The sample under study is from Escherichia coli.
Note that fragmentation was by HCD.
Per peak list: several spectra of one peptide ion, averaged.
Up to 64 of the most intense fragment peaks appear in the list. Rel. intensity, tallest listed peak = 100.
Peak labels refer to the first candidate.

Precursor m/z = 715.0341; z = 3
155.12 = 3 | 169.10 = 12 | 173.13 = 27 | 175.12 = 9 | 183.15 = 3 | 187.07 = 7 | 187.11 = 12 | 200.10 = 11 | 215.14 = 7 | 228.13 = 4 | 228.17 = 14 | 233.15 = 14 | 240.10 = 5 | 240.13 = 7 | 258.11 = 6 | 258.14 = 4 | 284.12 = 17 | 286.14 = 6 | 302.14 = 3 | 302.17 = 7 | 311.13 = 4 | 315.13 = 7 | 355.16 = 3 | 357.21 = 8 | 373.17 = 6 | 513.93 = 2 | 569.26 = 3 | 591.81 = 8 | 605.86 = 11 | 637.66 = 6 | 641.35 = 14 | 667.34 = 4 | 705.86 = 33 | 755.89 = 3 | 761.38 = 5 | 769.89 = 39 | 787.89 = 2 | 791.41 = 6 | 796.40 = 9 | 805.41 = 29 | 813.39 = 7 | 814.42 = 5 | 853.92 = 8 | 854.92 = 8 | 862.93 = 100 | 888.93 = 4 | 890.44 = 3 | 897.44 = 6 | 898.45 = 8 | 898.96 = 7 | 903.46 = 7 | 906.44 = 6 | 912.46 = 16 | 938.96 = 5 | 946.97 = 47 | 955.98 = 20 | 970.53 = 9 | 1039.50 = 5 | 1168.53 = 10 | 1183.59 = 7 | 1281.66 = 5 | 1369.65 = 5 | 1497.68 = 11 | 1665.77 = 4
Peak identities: {"y2+ +IT": 233.15, "b2+ +VK": 228.17, "b3+ +E": 357.21, "b7+": 814.42, "b8+ +R": 970.53, "b10++ +PD": 591.81, "b11+ +V": 1281.66, "b11++": 641.35, "b12++ +E": 705.86, "b13++ +Q": 769.89, "b14++ +A": 805.41, "b15++ +D": 862.93, "b16++ +V": 912.46, "b17++ +S": 955.98, "y2-H2O+": 215.14, "y3-H2O+": 302.17, "b13-NH3++": 761.38, "b15-H2O++": 853.92, "b16-H2O++": 903.46, "b17-H2O++": 946.97, "internal VS-H2O": 169.10, "internal AD": 187.07, "internal VS": 187.11, "internal QA": 200.10, "internal EQ-H2O": 240.10, "internal KE-H2O": 240.13, "internal EQ": 258.11, "internal KE": 258.14, "internal DVS-H2O": 284.12, "internal ADV": 286.14, "internal DVS": 302.14, "internal QAD": 315.13, "internal ADVS": 373.17, "internal PDVEQ": 569.26}
What it could be:
* VKESLEQRPDVEQADVSIT	very strong, 99%
Mods: none | Molecular formula: C90H151N25O35 | Calculated mass: 2142.0804 Da | Matched intensity: 73% | Organism: Escherichia coli